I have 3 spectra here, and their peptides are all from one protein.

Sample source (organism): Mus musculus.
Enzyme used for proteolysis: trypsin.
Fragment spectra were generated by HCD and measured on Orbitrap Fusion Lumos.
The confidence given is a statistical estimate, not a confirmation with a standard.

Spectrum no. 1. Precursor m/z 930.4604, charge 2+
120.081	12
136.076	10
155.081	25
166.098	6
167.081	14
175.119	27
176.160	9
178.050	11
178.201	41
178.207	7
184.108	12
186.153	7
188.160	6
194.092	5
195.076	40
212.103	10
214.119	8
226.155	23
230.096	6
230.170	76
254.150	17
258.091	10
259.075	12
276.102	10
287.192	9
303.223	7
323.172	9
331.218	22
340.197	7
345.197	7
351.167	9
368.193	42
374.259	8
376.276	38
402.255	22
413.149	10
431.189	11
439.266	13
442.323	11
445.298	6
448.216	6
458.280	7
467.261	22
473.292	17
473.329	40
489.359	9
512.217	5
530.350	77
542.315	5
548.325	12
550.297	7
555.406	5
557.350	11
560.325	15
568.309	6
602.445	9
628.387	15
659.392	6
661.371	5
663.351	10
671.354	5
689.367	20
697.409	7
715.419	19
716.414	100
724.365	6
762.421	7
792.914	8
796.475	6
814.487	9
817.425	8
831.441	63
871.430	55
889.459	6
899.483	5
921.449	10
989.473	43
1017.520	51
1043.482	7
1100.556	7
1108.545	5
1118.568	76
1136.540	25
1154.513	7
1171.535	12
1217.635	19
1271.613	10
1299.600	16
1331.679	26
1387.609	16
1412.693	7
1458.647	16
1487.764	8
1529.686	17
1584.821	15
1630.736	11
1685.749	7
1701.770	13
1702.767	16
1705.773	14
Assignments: y1 +R (175.119) | y4 +TGD (448.216) | y6 +YI (724.365) | y7 +F (871.430) | y9 +GD (1043.482) | y10 +Q (1171.535) | y12 +SE (1387.609) | y13 +A (1458.647) | y14 +A (1529.686) | b1 +(tmt)-T (331.218) | b2 +A (402.255) | b3 +A (473.292) | b4 +S (560.325) | b5 +E (689.367) | b6 +Q (817.425) | b8 +GD (989.473) | b9 +F (1136.540) | b10 +Y (1299.600) | b11 +I (1412.693) | y4-17 (431.189) | y10-17 (1154.513) | b4-18 (542.315) | b5-18 (671.354) | a1 (303.223) | a2 (374.259) | a3 (445.298) | a5 (661.371) | a9 (1108.545) | a10 (1271.613) | precursor-18^2 (921.449) | imm. F (120.081) | imm. Y (136.076) | intact tag (230.170)
Interpretation: (tmt)-TAASEQGDFYITGDR 90%

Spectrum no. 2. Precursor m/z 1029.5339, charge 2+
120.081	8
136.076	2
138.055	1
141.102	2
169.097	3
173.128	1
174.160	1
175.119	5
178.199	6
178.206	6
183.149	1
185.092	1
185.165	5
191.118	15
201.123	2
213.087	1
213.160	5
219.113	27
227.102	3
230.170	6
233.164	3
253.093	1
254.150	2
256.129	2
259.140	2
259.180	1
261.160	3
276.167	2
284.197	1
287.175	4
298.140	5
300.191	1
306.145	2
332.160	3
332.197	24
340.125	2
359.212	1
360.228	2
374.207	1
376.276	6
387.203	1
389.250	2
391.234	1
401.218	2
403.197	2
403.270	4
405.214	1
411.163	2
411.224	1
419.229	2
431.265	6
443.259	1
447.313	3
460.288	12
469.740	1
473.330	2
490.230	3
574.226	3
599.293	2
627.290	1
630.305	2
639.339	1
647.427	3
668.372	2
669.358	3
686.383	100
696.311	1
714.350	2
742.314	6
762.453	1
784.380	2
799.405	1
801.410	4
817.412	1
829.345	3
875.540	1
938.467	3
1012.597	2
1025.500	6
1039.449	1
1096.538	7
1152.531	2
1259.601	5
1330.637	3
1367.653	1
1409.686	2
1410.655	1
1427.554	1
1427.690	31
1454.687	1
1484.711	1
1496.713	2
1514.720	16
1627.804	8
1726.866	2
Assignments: y1 +R (175.119) | y2 +T (276.167) | y3 +L (389.250) | y4 +A (460.288) | y6 +PE (686.383) | y7 +D (801.410) | y8 +H (938.467) | y9 +S (1025.500) | y10 +A (1096.538) | y11 +Y (1259.601) | y11^2 (630.305) | y12 +A (1330.637) | y13 +P (1427.690) | y13^2 (714.350) | y14 +S (1514.720) | y15 +L (1627.804) | y16 +V (1726.866) | b2 +AF (219.113) | b3 +I (332.197) | b4 +V (431.265) | y2-17 (259.140) | y4-17 (443.259) | y6-18 (668.372) | y6-17 (669.358) | y7-17 (784.380) | y13-18 (1409.686) | y13-17 (1410.655) | y14-18 (1496.713) | a2 (191.118) | a4 (403.270) | internal PA-28 (141.102) | internal PA (169.097) | internal LS-28 (173.128) | internal SP (185.092) | internal IV-28 (185.165) | internal LS (201.123) | internal DP (213.087) | internal IV (213.160) | internal PE (227.102) | internal FI-28 (233.164) | internal HD (253.093) | internal SPA (256.129) | internal FI (261.160) | internal PEA (298.140) | internal VLS (300.191) | internal AYA (306.145) | internal PAY (332.160) | internal SHD (340.125) | internal FIV (360.228) | internal PAYA (403.197) | internal ASHD (411.163) | internal PEAL (411.224) | internal PAYAS (490.230) | internal PAYASH (627.290) | imm. F (120.081) | imm. Y (136.076)
Interpretation: AFIVLSPAYASHDPEALTR 99%

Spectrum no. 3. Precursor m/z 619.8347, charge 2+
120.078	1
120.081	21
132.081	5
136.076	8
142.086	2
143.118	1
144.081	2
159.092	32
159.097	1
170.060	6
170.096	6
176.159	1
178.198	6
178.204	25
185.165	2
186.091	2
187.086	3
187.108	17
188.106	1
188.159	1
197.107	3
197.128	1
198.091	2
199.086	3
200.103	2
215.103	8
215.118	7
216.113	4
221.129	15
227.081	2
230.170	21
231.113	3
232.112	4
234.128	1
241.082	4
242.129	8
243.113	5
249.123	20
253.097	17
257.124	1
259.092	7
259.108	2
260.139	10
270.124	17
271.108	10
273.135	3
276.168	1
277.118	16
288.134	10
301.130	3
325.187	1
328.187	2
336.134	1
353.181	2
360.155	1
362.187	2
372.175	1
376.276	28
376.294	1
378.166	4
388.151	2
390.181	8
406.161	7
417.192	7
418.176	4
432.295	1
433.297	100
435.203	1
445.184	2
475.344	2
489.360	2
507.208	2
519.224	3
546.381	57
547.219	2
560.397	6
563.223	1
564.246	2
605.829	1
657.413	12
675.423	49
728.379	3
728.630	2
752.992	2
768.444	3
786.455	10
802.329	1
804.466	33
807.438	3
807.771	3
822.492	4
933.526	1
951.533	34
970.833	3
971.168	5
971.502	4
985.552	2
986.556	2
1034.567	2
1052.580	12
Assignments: y1 +K(tmt) (376.276) | y2 +G (433.297) | y3 +L (546.381) | y4 +E (675.423) | y5 +E (804.466) | y6 +F (951.533) | y7 +T (1052.580) | b2 +WT (288.134) | b3 +F (435.203) | b4 +E (564.246) | y4-18 (657.413) | y5-18 (786.455) | y6-18 (933.526) | y7-18 (1034.567) | b2-18 (270.124) | b3-18 (417.192) | a2 (260.139) | internal TF-28 (221.129) | internal TF-18 (231.113) | internal EE-18 (241.082) | internal TF (249.123) | internal EE (259.092) | internal FE-18 (259.108) | internal FE (277.118) | internal TFE-18 (360.155) | internal EEL (372.175) | internal TFE (378.166) | internal FEE-18 (388.151) | internal FEE (406.161) | internal TFEE (507.208) | imm. F (120.081) | imm. W (159.092) | intact tag (230.170)
Interpretation: WTFEELGK(tmt) 99%

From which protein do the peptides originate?
Acyl-coenzyme A synthetase ACSM5, mitochondrial (Acsm5, Q8BGA8).

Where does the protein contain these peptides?
WTFEELGK (89-96), TAASEQGDFYITGDR (441-455), AFIVLSPAYASHDPEALTR (515-533).

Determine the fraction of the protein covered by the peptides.
Residue count: 42 covered of 578 total (7%).